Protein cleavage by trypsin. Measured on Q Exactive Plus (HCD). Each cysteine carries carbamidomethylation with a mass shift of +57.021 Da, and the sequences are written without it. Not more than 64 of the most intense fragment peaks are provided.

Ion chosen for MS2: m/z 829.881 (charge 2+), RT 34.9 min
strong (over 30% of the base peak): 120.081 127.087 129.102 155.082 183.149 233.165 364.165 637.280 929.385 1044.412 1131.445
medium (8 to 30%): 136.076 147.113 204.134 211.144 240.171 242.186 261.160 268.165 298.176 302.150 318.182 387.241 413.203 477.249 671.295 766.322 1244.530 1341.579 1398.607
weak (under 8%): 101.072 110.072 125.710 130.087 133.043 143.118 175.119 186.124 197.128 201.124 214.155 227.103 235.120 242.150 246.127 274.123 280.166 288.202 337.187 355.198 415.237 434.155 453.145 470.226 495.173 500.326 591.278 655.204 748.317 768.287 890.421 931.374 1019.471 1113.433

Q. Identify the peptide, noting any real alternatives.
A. IFGPISDYECLCGK 99%

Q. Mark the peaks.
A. 1131.445 y9, 155.082 internal-GP, 183.149 internal-PI-CO, 233.165 a2, 120.081 Imm-F, 364.165 y3, 127.087 internal-GP-CO, 637.280 y5, 129.102 y1-H2O, 929.385 y7, 1044.412 y8, 1398.607 y12, 766.322 y6, 204.134 y2, 477.249 y4, 1244.530 y10, 261.160 b2, 211.144 internal-PI, 268.165 internal-GPI, 387.241 a4, 136.076 Imm-Y, 671.295 y11²⁺, 147.113 y1, 318.182 b3, 413.203 internal-PISD, 302.150 internal-FGP, 1341.579 y11, 298.176 internal-PIS, 130.087 y1-NH3, 274.123 internal-CL, 133.043 Imm-C(cam), 1113.433 y9-H2O, 355.198 internal-GPIS, 748.317 y6-H2O, 453.145 internal-YEC, 280.166 internal-PIS-H2O, 495.173 internal-SDYE, 434.155 internal-CLC, 201.124 internal-IS, 415.237 b4, 186.124 y2-H2O, 246.127 internal-CL-CO

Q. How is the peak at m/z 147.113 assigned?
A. The ion observed at m/z 147.113 is y1. It represents the last residue (K), charge 1+.

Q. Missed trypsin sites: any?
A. Missed cleavages: none.

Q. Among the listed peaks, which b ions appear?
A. b2, b3 and b4.